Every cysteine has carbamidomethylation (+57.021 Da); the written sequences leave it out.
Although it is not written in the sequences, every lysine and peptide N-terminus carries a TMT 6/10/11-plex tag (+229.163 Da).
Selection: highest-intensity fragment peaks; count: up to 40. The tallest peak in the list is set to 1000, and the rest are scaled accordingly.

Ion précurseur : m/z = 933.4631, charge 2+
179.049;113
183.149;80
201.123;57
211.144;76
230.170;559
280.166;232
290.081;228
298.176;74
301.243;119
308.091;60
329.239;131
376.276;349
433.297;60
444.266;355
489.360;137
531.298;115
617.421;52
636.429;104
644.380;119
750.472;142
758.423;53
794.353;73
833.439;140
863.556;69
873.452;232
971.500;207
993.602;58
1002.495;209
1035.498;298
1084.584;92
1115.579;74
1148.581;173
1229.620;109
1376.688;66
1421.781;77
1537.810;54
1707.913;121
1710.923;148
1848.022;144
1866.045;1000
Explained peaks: 179.049 y(1) +C; 308.091 y(2) +E; 833.439 b(6); 1035.498 b(8) +SD; 1148.581 b(9) +L; 290.081 y(2)-H2O; 971.500 b(8)-CH4SO; 1084.584 b(9)-CH4SO; 230.170 whole tag
Top hit: LM(ox)SANASDLPLSIEC - 85%
Formula: C75[13C]4H133N18[15N]O28S2 | Error: +0.2 ppm | Intensity explained: 29% | Cleavages seen: 5 of 14 | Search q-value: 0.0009 | Taxon: Homo sapiens | Observed mass: 1864.912 Da | Specificity: one end was not made by the enzyme | Residues the ladder does not order: L1-A6, S7-D8, P10-I13

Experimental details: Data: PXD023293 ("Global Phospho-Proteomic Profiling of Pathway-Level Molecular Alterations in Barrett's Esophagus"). The sample was sourced from Homo sapiens. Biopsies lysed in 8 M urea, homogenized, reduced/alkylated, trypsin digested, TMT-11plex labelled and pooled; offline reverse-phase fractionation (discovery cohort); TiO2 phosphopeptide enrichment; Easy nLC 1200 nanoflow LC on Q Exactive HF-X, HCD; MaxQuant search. Conditions of this sample: material: esophageal biopsy; multiplexed: Barrett's esophagus, paired adjacent normal and non-Barrett's control biopsies. The peptides result from digestion with trypsin. The mass spectrometer was Q Exactive HF-X. Note that fragments of known charge are reported as if singly charged.